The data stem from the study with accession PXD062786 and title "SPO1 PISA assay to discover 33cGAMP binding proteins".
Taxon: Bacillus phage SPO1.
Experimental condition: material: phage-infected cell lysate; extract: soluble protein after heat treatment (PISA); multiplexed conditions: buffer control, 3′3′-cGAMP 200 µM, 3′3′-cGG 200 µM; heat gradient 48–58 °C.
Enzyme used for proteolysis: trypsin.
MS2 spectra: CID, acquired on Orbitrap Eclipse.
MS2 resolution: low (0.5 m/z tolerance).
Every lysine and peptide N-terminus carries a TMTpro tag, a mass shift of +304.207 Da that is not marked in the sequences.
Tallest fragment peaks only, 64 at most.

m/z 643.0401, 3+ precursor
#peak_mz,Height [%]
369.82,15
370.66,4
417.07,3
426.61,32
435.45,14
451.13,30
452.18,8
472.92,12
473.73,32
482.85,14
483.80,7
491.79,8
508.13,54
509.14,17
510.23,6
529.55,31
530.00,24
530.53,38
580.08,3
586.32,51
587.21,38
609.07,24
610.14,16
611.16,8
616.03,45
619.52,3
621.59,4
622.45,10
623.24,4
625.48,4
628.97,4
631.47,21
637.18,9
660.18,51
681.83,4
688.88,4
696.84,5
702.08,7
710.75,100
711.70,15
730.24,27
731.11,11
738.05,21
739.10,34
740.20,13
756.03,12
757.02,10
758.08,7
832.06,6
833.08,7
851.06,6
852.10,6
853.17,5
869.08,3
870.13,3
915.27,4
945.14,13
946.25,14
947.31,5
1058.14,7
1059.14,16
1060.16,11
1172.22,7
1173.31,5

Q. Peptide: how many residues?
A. 12 residues in total.

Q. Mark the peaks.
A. 451.13: y1, 508.13: y2, 609.07: y3, 756.03: y4, 491.79: y6^2, 945.14: b6, 473.73: b6^2, 529.55: b7^2, 586.32: b8^2, 660.18: b9^2, 710.75: b10^2, 739.10: b11^2, 482.85: y6-H2O^2, 637.18: prec-H2O^3, 452.18: y1 iso1, 509.14: y2 iso1

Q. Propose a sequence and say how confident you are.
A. TDPDVIILM(ox)TGK
Conf.: near certain